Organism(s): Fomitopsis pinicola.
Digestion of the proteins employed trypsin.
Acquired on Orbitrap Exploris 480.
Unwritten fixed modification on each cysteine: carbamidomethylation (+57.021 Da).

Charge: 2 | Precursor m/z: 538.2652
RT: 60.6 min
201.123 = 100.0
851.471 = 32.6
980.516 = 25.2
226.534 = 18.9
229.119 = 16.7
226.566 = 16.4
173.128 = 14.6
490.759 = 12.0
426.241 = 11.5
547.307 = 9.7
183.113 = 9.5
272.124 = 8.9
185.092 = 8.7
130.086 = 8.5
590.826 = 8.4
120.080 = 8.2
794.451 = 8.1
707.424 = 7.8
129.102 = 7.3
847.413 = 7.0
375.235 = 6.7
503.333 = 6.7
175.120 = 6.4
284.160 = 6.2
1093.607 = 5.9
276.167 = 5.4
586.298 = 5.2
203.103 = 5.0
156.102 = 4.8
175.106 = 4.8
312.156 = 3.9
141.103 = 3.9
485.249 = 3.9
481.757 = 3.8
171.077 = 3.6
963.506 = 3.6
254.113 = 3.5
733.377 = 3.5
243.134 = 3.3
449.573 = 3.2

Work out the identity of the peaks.
201.123: a2, 229.119: b2, 120.080: immonium F, 847.413: y6, 175.120: y1, 586.298: y4, 485.249: y3, 733.377: y5

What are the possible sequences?
EVNFTFYR (very high)
Looks chimeric with: DLTTSLEGSGFKVTR, charge 3, m/z 537.62; its peaks: 276.167: y2, 375.235: y3, 503.333: y4, 707.424: y6, 794.451: y7, 851.471: y8, 980.516: y9, 1093.607: y10